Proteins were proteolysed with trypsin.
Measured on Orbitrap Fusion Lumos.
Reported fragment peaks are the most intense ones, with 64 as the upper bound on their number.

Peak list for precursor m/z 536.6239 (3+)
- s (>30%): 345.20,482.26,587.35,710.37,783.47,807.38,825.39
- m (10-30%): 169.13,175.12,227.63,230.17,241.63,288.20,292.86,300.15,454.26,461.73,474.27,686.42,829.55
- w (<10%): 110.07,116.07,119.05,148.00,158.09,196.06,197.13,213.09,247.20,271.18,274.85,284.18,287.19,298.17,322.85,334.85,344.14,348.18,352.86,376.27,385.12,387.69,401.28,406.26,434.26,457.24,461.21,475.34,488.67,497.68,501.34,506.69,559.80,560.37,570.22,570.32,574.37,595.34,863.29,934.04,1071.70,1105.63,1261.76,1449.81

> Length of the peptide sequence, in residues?
12 residues.

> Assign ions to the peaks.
[(175.12, "y1 +R"), (288.20, "y2 +L"), (474.27, "y4 +GE"), (587.35, "y5 +I"), (686.42, "y6 +V"), (783.47, "y7 +P"), (345.20, "b1 +(tmt)-D"), (482.26, "b2 +H"), (241.63, "b2++"), (595.34, "b3 +L"), (298.17, "b3++"), (710.37, "b4 +D"), (825.39, "b5 +D"), (461.73, "b6++ +P"), (158.09, "y1-NH3"), (271.18, "y2-NH3"), (457.24, "y4-NH3"), (570.32, "y5-NH3"), (807.38, "b5-H2O"), (454.26, "a2"), (169.13, "int(PV-CO)"), (197.13, "int(PV)"), (213.09, "int(DP)"), (300.15, "int(IGE)"), (344.14, "int(LDD)"), (110.07, "Imm-H"), (230.17, "whole tag")]

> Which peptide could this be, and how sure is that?
* (tmt)-DHLDDPVIGELR [99%]

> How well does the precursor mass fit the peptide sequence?
Calculated m/z 536.6245 implies an error of -1.2 ppm.

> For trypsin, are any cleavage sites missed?
No.

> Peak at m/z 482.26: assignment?
Ion: b2. m/z: 482.26. Corresponds to the first 2 residues (DH), charge 1+.